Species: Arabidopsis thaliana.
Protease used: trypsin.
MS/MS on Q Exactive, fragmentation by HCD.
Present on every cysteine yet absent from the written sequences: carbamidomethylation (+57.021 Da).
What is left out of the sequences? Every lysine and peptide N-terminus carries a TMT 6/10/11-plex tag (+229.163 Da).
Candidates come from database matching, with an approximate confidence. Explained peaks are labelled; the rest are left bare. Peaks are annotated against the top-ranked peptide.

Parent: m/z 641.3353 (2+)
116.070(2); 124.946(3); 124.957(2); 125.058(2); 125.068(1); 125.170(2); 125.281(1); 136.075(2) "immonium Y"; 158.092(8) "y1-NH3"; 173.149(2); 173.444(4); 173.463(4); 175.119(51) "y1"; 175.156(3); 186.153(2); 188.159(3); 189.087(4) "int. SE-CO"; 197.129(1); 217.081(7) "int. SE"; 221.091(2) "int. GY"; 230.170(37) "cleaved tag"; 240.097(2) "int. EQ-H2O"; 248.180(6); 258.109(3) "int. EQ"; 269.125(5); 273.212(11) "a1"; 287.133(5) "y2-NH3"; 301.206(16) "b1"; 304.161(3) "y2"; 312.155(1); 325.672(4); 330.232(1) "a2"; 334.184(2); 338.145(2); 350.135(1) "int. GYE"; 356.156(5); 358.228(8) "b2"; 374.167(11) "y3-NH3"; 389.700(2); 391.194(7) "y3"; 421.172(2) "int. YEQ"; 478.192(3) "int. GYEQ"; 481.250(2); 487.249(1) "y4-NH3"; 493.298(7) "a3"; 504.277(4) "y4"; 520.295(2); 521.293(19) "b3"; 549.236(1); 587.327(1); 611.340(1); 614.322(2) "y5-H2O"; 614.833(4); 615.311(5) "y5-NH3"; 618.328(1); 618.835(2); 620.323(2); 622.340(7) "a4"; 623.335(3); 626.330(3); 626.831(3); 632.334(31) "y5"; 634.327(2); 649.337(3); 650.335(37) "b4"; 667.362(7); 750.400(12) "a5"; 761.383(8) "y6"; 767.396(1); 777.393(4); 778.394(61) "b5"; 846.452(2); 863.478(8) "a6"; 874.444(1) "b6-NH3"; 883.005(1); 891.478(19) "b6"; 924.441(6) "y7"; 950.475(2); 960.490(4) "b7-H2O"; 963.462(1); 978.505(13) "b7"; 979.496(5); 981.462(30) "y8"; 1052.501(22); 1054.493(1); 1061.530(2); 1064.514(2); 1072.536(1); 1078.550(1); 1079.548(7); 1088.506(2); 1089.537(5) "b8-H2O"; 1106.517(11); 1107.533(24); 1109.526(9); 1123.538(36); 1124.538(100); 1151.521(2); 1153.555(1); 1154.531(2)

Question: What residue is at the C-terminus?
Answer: R (arginine).

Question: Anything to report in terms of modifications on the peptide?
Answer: No, none.

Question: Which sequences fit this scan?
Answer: AGYEQISER
Reliability: 99%
Alternatives: none